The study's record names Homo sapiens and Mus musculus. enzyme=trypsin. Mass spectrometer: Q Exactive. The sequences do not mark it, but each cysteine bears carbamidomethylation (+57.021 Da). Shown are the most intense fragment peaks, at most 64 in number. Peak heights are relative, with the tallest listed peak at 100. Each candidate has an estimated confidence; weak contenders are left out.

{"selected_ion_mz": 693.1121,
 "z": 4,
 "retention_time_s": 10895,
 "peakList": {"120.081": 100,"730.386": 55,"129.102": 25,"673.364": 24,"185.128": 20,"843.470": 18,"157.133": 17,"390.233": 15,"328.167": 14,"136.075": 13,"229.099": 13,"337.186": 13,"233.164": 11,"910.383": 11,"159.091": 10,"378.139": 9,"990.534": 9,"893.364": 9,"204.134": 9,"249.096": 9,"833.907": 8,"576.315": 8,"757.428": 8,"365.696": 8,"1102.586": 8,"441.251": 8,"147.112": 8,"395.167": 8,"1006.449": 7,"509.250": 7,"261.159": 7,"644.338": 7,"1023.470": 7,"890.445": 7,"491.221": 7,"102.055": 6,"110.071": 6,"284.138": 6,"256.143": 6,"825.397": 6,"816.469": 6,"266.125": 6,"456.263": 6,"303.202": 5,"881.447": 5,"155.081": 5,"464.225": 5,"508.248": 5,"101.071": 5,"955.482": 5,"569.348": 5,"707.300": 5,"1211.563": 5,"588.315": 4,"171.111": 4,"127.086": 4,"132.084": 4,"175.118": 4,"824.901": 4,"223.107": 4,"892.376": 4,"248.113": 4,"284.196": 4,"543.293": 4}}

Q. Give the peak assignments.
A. 147.11 y1; 204.13 y2; 303.20 y3; 390.23 y4; 576.32 y5; 673.36 y6; 337.19 y6++; 730.39 y7; 365.70 y7++; 843.47 y8; 990.53 y9; 266.13 b2; 395.17 b3; 508.25 b4; 910.38 b8; 1023.47 b9; 833.91 b15++; 890.45 b16++; 129.10 y1-H2O; 248.11 b2-H2O; 249.10 b2-NH3; 378.14 b3-NH3; 491.22 b4-NH3; 707.30 b6-NH3; 892.38 b8-H2O; 893.36 b8-NH3; 1006.45 b9-NH3; 824.90 b15-H2O++; 825.40 b15-NH3++; 881.45 b16-H2O++; 101.07 a1; 127.09 internal GP-CO; 155.08 internal GP; 171.11 internal LG; 229.10 internal PM; 233.16 internal LF-CO; 256.14 internal PW-CO; 261.16 internal LF; 284.14 internal PW; 328.17 internal PMV; 441.25 internal PMVL; 456.26 internal KPMV; 102.06 imm. E; 110.07 imm. H; 120.08 imm. F; 159.09 imm. W

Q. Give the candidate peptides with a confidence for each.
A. QHEITDGEITSKPMVLFLGPWSVGK
P(correct): 99%

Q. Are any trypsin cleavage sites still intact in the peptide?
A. Missed cleavages: none.

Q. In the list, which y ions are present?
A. y1, y2, y3, y4, y5, y6, y7, y8 and y9.